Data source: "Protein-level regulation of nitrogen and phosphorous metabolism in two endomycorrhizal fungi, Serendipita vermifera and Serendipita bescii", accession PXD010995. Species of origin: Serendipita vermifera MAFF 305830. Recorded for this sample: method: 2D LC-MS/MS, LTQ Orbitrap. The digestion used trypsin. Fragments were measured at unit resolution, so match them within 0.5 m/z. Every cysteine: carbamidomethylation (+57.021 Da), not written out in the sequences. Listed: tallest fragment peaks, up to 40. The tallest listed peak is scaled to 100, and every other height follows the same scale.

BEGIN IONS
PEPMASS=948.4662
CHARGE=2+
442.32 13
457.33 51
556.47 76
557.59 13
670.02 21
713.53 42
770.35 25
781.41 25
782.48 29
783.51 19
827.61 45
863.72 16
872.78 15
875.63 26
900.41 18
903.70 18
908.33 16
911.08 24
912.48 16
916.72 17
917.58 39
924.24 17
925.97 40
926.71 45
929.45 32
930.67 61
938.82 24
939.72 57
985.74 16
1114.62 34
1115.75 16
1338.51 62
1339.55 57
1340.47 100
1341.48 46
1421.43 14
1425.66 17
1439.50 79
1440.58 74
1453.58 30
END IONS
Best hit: LEDISPSTHNMDVPNVK 99%
Chemical formula: C80H130N22O29S
Theoretical neutral mass: 1894.9095 Da
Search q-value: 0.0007
Protein match: Eukaryotic translation initiation factor 5A (M408DRAFT_181590, A0A0C2XBP8)
Position in protein: 73-89
Species: Serendipita vermifera
Measured neutral mass: 1894.918 Da
Residues whose order the peaks leave open: L1-E2, D3-I4, P6-D12, P14-V16
Annotated peaks: 457.33 -> y4 | 556.47 -> y5 | 557.59 -> y5 iso1 | 670.02 -> y12 2+ | 713.53 -> y13 2+ | 827.61 -> y15 2+ | 875.63 -> b16 2+ | 939.72 -> prec-H2O 2+ | 1338.51 -> y12 | 1339.55 -> y12 iso1 | 1340.47 -> b12 | 1341.48 -> b12 iso1 | 1421.43 -> b13-H2O | 1425.66 -> y13 | 1439.50 -> b13 | 1440.58 -> b13 iso1